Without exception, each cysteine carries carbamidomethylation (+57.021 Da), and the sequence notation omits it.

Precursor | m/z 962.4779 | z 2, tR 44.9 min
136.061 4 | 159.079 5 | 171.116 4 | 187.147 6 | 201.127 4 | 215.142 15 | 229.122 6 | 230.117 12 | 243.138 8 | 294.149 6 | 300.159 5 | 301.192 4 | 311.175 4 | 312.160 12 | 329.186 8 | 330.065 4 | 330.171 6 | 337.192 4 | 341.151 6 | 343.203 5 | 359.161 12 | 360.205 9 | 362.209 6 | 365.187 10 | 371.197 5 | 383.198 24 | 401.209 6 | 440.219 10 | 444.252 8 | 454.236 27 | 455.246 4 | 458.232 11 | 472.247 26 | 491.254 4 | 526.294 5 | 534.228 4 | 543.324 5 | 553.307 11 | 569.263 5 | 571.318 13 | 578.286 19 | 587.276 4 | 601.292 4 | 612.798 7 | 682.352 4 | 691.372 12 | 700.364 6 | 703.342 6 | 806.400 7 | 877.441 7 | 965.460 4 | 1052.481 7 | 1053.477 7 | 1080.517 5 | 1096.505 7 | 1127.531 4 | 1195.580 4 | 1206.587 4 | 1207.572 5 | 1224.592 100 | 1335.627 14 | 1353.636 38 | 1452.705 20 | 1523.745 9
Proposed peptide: ELSAAVEPYSADISENTK (99%)
Mods: none
Elemental formula: C82H130N20O33
Theoretical neutral mass: 1922.9109 Da
Explained intensity: 76%
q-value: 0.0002
From protein: Endonuclease MutS2 (mutSB, A0A1D2L830)
Taxon: Brochothrix thermosphacta
Peak identities:
mz,ion
159.079,internal SA
171.116,internal AV
201.127,internal LS
215.142,a2
229.122,internal VE
230.117,internal SAA
243.138,b2
300.159,internal AVE
312.160,b3-H2O
329.186,internal SAAV
330.171,b3
343.203,internal LSAA
362.209,y3
371.197,internal AAVE
383.198,b4-H2O
401.209,b4
444.252,a5
454.236,b5-H2O
472.247,b5
491.254,y4
534.228,internal PYSAD
543.324,a6
553.307,b6-H2O
571.318,b6
578.286,y5
612.798,y11++
682.352,b7-H2O
691.372,y6
700.364,b7
806.400,y7
877.441,y8
1127.531,y10
1206.587,y11-H2O
1207.572,y11-NH3
1224.592,y11
1335.627,y12-H2O
1353.636,y12
1452.705,y13
1523.745,y14

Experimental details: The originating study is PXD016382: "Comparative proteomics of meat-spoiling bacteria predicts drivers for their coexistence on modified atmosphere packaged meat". Sample conditions: material: bacterial cells; medium: meat simulation medium; time: exponential growth phase. Protein digestion was performed with trypsin. MS instrument: Q Exactive HF-X | fragmentation: HCD.